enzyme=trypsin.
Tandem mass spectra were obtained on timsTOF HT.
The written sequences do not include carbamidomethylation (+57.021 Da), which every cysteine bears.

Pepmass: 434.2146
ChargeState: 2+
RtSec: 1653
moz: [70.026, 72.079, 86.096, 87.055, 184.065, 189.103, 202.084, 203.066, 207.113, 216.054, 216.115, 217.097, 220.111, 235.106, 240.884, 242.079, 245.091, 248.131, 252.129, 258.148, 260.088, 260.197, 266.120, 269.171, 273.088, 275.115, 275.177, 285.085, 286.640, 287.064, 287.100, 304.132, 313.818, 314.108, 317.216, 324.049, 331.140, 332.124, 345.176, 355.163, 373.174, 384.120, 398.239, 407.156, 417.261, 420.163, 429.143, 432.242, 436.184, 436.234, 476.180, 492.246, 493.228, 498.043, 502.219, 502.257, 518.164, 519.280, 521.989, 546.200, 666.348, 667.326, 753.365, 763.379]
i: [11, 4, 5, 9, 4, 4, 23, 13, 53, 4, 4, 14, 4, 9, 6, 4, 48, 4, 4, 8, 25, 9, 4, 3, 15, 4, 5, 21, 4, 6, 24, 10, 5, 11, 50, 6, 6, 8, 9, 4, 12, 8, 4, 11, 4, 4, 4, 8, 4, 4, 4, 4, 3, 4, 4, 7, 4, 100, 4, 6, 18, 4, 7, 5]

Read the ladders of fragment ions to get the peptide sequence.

The 2+ precursor at m/z 434.2146 corresponds to a neutral mass of 866.415 Da.

Take water plus a proton (19.018) as the start and read the y series from the C-terminus:
y2 260.197: +241.179 = a gap (could be K + L/I, in either order)
y3 317.216: +57.019 = G
y4 432.242: +115.026 = D
y5 519.280: +87.038 = S
y6 666.348: +147.068 = F
y7 753.365: +87.017 = S
From: last y ion; to: whole peptide (MH+); difference: 114.06 = N

b series, read from the N-terminus, beginning at a proton (1.007):
b2 202.084: +201.077 = a gap (could be N + S, in either order)
b4 436.184: +234.100 = a gap (could be A + Y, or F + S, or H + P, in either order)

These singly charged ions give only part of the sequence: NSFSDG(241.179 Da).

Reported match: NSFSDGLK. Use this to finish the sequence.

241.179 = LK (calculated 241.179)
Calculated mass 866.413 Da; observed 866.415 Da.

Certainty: very high, 99%
Annotated peaks:
y2 260.197
y3 317.216
y4 432.242
y5 519.280
y6 666.348
y7 753.365
b2 202.084
b4 436.184
y5-17 502.257
b3-18 331.140
b3-17 332.124
a1 87.055
SDG-18 internal 242.079
SDG internal 260.088
SDGL internal 373.174
FSDG internal 407.156
immonium L/I 86.096